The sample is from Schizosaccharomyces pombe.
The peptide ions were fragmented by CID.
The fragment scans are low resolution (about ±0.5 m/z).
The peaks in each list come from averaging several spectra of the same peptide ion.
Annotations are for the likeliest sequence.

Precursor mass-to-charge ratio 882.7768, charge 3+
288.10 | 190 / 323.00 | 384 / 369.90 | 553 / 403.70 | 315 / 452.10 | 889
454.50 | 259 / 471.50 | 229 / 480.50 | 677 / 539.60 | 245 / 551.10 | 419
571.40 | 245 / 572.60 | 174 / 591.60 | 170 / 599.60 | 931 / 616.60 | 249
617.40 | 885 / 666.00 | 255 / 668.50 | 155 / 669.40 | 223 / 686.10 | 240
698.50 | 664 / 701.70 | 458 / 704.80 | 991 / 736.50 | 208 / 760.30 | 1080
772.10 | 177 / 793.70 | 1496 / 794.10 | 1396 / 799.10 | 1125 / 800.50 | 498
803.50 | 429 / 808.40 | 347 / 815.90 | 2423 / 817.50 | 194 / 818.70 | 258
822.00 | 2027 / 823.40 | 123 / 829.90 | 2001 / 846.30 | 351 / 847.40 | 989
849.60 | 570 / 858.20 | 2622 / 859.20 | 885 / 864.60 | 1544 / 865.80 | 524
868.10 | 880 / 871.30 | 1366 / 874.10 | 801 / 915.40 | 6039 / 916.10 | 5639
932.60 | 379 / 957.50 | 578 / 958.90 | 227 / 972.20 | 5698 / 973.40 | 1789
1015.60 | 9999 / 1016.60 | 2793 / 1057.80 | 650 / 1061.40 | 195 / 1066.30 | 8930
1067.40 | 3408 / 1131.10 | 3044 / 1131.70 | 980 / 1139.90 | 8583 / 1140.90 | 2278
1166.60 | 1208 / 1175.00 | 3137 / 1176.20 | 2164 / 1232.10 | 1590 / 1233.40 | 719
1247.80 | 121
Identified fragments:
* 957.50 = y8
* 736.50 = y13^2+
* 793.70 = y14^2+
* 858.20 = y15^2+
* 915.40 = y16^2+
* 972.20 = y17^2+
* 1015.60 = y18^2+
* 1066.30 = y19^2+
* 1139.90 = y20^2+
* 760.30 = y20^3+
* 1175.00 = y21^2+
* 1232.10 = y22^2+
* 617.40 = b6
* 817.50 = b8
* 932.60 = b9
Proposed sequence: IALAFTSIDENANLESANIFEHAR [high, 99%]
Modified residues: none
Chemical formula: C116H180N32O39
Intensity explained: 49%
Source protein: Midasin (mdn1, O94248)
Protein positions: 2591-2614